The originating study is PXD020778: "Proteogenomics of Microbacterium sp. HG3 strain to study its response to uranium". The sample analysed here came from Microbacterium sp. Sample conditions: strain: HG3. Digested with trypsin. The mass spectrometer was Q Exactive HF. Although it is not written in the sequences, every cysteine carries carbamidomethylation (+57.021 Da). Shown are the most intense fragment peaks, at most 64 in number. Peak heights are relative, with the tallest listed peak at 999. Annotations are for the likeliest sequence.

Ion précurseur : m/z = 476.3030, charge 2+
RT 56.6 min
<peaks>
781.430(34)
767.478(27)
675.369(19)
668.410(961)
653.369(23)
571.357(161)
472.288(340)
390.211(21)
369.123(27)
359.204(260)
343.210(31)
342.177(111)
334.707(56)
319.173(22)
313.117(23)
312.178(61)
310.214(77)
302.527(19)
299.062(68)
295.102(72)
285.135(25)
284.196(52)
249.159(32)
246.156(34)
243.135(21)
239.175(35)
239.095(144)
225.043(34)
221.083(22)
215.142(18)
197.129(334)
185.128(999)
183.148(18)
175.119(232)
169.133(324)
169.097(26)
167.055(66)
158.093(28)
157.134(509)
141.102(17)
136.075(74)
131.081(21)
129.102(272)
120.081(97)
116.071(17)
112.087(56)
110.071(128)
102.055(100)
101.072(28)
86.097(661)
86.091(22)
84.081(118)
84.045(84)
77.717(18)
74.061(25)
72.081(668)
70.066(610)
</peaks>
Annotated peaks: 175.119 = y1 +R; 359.204 = y3 +PS; 472.288 = y4 +L; 571.357 = y5 +V; 668.410 = y6 +P; 334.707 = y6(2+); 767.478 = y7 +V; 185.128 = b2 +AL; 284.196 = b3 +V; 158.093 = y1-17; 342.177 = y3-17; 157.134 = a2; 169.133 = internal VP-28; 197.129 = internal VP; 310.214 = internal LVP; 70.066 = imm. P; 72.081 = imm. V; 86.097 = imm. L/I; 112.087 = imm. R-17
Putative IDs:
  ALVPVLPSR (confidence 0.99)
Modified residues: none
Formula: C44H78N12O11
Backbone bonds with an ion: 6 of 8
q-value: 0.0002